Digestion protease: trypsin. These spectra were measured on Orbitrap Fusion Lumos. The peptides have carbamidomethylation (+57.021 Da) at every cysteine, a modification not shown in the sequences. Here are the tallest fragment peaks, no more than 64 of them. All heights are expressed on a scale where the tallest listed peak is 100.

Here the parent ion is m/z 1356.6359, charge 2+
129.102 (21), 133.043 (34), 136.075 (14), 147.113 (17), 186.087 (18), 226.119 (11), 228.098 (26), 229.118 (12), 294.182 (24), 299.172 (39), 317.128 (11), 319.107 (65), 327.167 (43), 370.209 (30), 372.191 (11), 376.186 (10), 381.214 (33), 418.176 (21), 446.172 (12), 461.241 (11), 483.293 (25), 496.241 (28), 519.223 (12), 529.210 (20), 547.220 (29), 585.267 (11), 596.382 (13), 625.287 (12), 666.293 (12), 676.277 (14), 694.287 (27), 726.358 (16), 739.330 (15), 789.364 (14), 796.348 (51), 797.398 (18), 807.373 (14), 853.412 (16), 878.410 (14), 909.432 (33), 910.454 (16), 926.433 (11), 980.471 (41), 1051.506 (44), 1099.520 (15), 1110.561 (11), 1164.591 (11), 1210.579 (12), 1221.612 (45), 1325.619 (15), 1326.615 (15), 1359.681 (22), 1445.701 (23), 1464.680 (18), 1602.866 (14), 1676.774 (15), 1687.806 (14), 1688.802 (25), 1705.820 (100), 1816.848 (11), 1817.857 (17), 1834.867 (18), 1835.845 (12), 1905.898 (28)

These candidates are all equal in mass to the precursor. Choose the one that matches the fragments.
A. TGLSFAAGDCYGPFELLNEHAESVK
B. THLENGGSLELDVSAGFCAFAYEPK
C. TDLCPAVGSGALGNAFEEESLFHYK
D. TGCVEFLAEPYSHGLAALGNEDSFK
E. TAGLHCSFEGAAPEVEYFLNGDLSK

It's D: TGCVEFLAEPYSHGLAALGNEDSFK.

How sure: near certain
Fragment assignments:
ion	m/z
y1	147.113
y2	294.182
y3	381.214
y4	496.241
y5	625.287
y6	739.330
y7	796.348
y8	909.432
y9	980.471
y10	1051.506
y11	1164.591
y12	1221.612
y14	1445.701
y16	1705.820
y16^2+	853.412
y17	1834.867
y18	1905.898
b3	319.107
b4	418.176
b5	547.220
b6	694.287
b7	807.373
b8	878.410
y1-18	129.102
y16-18	1687.806
y16-17	1688.802
y17-18	1816.848
b5-18	529.210
b6-18	676.277
b7-18	789.364
a5	519.223
a6	666.293
int(VE)	229.118
int(GCV)	317.128
int(VEF)	376.186
int(GCVE)	446.172
int(EFLA)	461.241
Imm-C(cam)	133.043
Imm-Y	136.075
y17-18 iso1	1817.857